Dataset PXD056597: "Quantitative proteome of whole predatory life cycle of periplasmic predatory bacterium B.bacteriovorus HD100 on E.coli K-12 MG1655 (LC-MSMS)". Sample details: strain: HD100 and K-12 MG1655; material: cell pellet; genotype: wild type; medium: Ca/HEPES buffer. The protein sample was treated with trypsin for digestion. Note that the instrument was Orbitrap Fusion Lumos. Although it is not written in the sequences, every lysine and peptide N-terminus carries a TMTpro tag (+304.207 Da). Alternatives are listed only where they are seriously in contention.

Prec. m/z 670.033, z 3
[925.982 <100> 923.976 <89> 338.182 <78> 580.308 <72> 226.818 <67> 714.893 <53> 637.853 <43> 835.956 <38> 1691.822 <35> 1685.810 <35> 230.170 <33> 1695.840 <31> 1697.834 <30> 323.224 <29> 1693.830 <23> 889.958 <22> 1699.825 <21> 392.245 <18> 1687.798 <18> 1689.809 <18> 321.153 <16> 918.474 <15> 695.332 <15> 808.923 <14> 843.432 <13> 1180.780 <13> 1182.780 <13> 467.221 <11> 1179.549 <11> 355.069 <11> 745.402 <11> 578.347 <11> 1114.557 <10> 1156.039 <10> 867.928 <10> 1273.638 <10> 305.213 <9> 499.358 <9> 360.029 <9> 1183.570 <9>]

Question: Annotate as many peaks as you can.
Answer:
338.18 → y2+
467.22 → y3+
580.31 → y4+
695.33 → y5+
808.92 → y11++
392.25 → b1+
578.35 → b3+
714.89 → b8++
835.96 → b10++
321.15 → y2-NH3+
305.21 → tag ion

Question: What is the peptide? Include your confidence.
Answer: SVSSSKEDIEYR (prob. 0.99)

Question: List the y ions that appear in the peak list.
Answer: y2, y3, y4, y5 and y11.

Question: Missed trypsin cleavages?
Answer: The peptide has 1, after K6.